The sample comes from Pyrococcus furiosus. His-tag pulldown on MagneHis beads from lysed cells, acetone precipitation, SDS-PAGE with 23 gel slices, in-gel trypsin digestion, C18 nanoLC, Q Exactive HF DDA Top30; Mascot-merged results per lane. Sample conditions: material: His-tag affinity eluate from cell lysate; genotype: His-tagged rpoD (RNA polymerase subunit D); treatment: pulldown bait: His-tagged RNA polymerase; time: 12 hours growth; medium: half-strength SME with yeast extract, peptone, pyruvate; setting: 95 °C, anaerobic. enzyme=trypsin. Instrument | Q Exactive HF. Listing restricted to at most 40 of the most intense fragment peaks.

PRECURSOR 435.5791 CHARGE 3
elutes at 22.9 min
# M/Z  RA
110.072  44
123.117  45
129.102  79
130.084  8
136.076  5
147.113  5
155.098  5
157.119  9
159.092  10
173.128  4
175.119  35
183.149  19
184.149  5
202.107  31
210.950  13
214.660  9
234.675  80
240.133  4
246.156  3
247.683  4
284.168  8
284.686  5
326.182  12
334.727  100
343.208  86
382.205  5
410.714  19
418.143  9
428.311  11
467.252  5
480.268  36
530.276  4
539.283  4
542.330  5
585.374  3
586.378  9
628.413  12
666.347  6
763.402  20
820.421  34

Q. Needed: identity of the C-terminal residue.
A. Arginine, written R.

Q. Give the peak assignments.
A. y1 +R (175.119), y2 +A (246.156), y3 +P (343.208), y4 +H (480.268), y5 +W (666.347), y6 +P (763.402), y6²⁺ (382.205), y7 +G (820.421), y7²⁺ (410.714), y8²⁺ +I (467.252), y10²⁺ +GS (539.283), b6 (542.330), y3-NH3 (326.182), y10-H2O²⁺ (530.276), immonium H (110.072), immonium W (159.092)

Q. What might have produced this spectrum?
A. KVGSIGPWHPAR (almost certain)

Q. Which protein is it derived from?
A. Large ribosomal subunit protein uL3 (rpl3, Q8TZZ8), residues 252 to 263.

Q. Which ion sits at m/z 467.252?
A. m/z 467.252 is due to y8²⁺, that is, the last 8 residues (IGPWHPAR), charge 2+.

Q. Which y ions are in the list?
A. y1, y2, y3, y4, y5, y6, y7, y8 and y10.

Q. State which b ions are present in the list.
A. b6.